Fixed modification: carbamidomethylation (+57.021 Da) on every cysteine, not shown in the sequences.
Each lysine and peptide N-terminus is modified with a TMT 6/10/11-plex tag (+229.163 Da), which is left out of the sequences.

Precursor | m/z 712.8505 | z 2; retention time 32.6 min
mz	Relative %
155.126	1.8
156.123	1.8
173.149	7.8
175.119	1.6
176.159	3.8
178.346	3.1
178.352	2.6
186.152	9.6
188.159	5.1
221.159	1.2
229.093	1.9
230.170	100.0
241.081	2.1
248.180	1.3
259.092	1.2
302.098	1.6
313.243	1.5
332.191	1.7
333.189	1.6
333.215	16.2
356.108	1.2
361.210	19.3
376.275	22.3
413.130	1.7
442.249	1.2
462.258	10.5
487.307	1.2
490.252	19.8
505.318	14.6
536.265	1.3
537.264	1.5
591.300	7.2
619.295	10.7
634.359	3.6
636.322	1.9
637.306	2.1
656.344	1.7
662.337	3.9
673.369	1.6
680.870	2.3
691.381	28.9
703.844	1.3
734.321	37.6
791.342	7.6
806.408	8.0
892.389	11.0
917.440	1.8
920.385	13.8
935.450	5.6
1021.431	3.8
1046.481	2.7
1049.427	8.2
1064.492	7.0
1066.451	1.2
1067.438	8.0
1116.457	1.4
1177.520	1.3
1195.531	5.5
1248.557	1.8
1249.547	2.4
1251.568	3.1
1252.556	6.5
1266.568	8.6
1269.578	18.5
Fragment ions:
| m/z | ion |
|---|---|
| 376.28 | y(1) |
| 505.32 | y(2) |
| 634.36 | y(3) |
| 691.38 | y(4) |
| 806.41 | y(5) |
| 935.45 | y(6) |
| 1064.49 | y(7) |
| 361.21 | b(1) |
| 490.25 | b(2) |
| 619.30 | b(3) |
| 734.32 | b(4) |
| 791.34 | b(5) |
| 920.39 | b(6) |
| 1049.43 | b(7) |
| 487.31 | y(2)-18 |
| 673.37 | y(4)-18 |
| 917.44 | y(6)-18 |
| 1046.48 | y(7)-18 |
| 333.22 | a(1) |
| 462.26 | a(2) |
| 591.30 | a(3) |
| 892.39 | a(6) |
| 1021.43 | a(7) |
| 703.84 | parent-18(2+) |
| 241.08 | int. EE-18 |
| 259.09 | int. EE |
| 302.10 | int. EDG |
| 230.17 | intact tag |
Best candidate: MEEDGEEK, 0.99
Chemical formula: C53[13C]8H99N11[15N]2O23S; Calculated monoisotopic mass: 1423.6907 Da; Share of listed intensity explained: 75%; Bond coverage: 7 of 7; Observed mass: 1423.686 Da; Peptide ends: one end was not made by the enzyme; Order not fixed by the main ion series: none

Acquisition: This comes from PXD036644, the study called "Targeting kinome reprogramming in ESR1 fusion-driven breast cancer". Species in the dataset: Homo sapiens and Mus musculus. Recorded for this sample: material: patient-derived xenograft tumor; clinical group: ER-positive breast cancer; fraction: 04. The proteins had been digested by trypsin. MS/MS on LTQ Orbitrap, fragmentation by HCD.